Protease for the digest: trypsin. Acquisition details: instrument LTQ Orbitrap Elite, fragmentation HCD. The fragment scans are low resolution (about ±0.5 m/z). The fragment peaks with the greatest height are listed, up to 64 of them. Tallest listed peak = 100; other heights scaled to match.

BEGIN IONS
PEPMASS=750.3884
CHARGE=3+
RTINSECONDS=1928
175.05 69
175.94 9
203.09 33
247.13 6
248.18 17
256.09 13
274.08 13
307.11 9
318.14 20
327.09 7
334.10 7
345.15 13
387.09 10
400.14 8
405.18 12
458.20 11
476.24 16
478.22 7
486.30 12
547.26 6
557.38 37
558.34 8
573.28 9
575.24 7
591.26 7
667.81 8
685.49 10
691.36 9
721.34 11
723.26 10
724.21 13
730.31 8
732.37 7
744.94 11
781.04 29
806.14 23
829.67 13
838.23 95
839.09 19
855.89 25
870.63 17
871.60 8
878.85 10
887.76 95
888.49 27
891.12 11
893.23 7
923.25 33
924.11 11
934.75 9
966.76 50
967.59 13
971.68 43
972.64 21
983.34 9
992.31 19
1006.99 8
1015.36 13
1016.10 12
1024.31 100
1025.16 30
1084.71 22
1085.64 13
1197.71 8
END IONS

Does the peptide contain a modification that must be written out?
Yes, record oxidation on M9.

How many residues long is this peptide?
21 residues.

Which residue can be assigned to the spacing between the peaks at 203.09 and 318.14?
The gap comes to 115.05. The residue that fits is aspartate (D), residue mass 115.03.

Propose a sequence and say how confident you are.
AMDSAVNDM(+15.99)TLITGQKPIVTK (99%)

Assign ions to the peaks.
{"175.05": "a2", "203.09": "b2", "248.18": "y2", "318.14": "b3", "387.09": "b4-H2O", "400.14": "y11+++", "405.18": "b4", "458.20": "b5-H2O", "476.24": "b5", "486.30": "y9++", "547.26": "a6", "557.38": "y5", "558.34": "y5 isotope", "575.24": "b6", "685.49": "y6", "781.04": "y14++", "838.23": "y15++", "870.63": "y8", "871.60": "y8 isotope", "887.76": "y16++", "923.25": "y17++", "966.76": "y18++", "971.68": "y9", "972.64": "y9 isotope", "1024.31": "y19++", "1084.71": "y10", "1085.64": "y10 isotope", "1197.71": "y11"}